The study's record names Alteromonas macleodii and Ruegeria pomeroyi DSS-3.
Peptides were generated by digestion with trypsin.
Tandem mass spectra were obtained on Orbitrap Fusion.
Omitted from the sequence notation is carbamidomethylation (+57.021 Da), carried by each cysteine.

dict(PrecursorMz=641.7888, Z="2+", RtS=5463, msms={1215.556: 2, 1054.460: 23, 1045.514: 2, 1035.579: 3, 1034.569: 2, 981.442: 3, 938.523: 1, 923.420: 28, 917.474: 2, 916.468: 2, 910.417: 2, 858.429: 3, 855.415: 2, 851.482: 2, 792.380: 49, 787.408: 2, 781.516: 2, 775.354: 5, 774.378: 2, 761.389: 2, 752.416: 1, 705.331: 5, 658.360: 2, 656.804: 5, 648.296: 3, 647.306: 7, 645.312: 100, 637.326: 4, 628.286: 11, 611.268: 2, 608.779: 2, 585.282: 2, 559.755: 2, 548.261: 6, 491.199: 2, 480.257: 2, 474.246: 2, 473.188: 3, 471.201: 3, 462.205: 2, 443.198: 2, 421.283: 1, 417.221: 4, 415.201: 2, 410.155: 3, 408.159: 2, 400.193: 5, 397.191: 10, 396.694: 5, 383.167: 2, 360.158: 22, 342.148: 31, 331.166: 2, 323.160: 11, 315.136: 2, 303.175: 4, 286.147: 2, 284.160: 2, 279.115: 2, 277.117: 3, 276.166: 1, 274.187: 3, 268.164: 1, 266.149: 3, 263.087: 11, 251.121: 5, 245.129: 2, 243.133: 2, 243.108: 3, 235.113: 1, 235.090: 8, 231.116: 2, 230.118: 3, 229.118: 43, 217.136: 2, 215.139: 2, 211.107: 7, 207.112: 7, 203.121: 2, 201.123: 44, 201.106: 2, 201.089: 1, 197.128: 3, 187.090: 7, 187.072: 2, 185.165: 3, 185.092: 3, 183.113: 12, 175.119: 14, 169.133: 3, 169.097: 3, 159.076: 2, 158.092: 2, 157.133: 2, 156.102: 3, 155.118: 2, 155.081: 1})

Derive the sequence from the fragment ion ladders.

For precursor m/z 641.7888 and charge 2+: neutral mass 1281.563 Da.

The y series is read from the C-terminus and starts from water plus a proton (19.018):
y1 175.119: +156.101 = R
y2 303.175: +128.056 = Q
y3 417.221: +114.046 = N
y4 548.261: +131.040 = M
y5 645.312: +97.051 = P
y6 792.380: +147.068 = F
y7 923.420: +131.040 = M
y8 1054.460: +131.040 = M
Remainder from the last y ion to MH+: 228.11 = a gap consistent with D + L/I, or E + V, or M + P

From the N-terminus, the b series, with one proton (1.007) as its origin:
b2 229.118: +228.111 = a gap consistent with D + L/I, or E + V, or M + P
b3 360.158: +131.040 = M
b4 491.199: +131.041 = M

Putting the steps together: [gap 228.111]MMFPMNQR. This is not a full sequence.

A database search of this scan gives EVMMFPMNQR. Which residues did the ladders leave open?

- EV: calculated 228.111, observed 228.111
The peptide's calculated mass is 1281.567 Da.

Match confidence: 99%
Fragment annotation: [(175.119, "y1"), (303.175, "y2"), (417.221, "y3"), (548.261, "y4"), (645.312, "y5"), (323.160, "y5(2+)"), (792.380, "y6"), (396.694, "y6(2+)"), (923.420, "y7"), (1054.460, "y8"), (229.118, "b2"), (360.158, "b3"), (491.199, "b4"), (158.092, "y1-NH3"), (400.193, "y3-NH3"), (628.286, "y5-NH3"), (775.354, "y6-NH3"), (211.107, "b2-H2O"), (342.148, "b3-H2O"), (473.188, "b4-H2O"), (201.123, "a2"), (203.121, "int. VM-CO"), (231.116, "int. VM"), (243.108, "int. NQ"), (245.129, "int. FP"), (251.121, "int. MF-CO"), (263.087, "int. MM"), (279.115, "int. MF"), (410.155, "int. MMF"), (471.201, "int. PMNQ")]